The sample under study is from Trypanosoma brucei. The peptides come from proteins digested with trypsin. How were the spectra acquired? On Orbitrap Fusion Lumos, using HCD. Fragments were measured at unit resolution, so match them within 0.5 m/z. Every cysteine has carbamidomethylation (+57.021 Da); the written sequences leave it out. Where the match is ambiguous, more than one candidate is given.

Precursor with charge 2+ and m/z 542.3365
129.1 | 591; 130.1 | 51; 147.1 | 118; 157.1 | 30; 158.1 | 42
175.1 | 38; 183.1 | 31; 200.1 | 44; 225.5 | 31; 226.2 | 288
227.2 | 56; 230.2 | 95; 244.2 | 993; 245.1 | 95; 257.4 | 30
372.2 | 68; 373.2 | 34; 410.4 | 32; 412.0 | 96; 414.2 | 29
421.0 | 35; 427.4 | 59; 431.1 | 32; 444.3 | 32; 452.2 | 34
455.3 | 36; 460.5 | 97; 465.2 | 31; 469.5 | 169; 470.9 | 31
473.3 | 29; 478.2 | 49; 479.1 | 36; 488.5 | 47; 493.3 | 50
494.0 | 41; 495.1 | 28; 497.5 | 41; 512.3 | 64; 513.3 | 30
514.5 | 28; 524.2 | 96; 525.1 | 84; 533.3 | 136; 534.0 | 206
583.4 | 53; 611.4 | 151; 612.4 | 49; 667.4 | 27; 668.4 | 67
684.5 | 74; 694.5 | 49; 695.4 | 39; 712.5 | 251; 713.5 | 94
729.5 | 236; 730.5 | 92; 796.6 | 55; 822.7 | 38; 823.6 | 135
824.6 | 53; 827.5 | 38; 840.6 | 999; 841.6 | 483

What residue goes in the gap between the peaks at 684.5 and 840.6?
The distance between the peaks is 156.1, which fits the residue mass of arginine (R), 156.1.

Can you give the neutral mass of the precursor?
First m/z − 1.00728, then × 2: 1082.658 Da.

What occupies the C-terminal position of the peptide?
R (arginine).

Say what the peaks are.
175.1: y_1+
684.5: y_6+
840.6: y_7+
244.2: b_2+
796.6: b_7+
157.1: y_1-H2O+
158.1: y_1-NH3+
823.6: y_7-NH3+
469.5: y_8-H2O++
226.2: b_2-H2O+
372.2: a_3+
533.3: precursor-H2O++
824.6: y_7-NH3+ M+1
841.6: y_7+ M+1

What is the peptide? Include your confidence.
QDRLAVLLR - 95%

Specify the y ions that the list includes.
y1, y6 and y7.

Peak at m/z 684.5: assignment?
At m/z 684.5 the ion is y_6+, which denotes the last 6 residues (LAVLLR), charge 1+.

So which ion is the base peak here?
The peak at m/z 840.6 comes from y_7+, that is, the last 7 residues (RLAVLLR), charge 1+.

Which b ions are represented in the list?
b2 and b7.